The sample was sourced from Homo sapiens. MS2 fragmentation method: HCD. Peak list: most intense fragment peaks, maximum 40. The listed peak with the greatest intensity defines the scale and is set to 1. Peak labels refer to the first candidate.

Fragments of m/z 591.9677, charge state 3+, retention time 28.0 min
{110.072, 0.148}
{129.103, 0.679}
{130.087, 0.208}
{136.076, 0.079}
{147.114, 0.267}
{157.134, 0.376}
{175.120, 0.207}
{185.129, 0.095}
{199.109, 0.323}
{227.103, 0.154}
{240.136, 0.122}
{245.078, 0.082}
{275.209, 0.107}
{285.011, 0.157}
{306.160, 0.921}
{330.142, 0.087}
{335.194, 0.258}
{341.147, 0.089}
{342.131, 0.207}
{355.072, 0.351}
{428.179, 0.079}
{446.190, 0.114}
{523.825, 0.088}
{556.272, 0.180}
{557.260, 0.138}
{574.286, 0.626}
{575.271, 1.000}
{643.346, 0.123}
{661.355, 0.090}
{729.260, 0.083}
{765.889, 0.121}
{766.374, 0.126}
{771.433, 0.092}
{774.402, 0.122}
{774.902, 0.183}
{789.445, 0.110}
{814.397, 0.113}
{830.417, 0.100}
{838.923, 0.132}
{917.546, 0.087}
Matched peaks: 147.11 -> y1; 275.21 -> y2; 661.36 -> y5; 789.45 -> y6; 917.55 -> y7; 774.40 -> y12 2+; 838.92 -> y13 2+; 227.10 -> b2; 342.13 -> b3; 729.26 -> b6; 814.40 -> b13 2+; 129.10 -> y1-H2O; 130.09 -> y1-NH3; 643.35 -> y5-H2O; 771.43 -> y6-H2O; 765.89 -> y12-NH3 2+; 830.42 -> y13-NH3 2+; 199.11 -> a2; 774.90 -> y12 2+ iso1
Plausible peptides:
  PEDEEEKKKQEEKK | 0.99
Chemical formula: C74H124N20O30
Monoisotopic mass: 1772.8792 Da
Precursor mass error: +1.2 ppm
Intensity explained: 38%
Stretches of unproven order: Q10-E12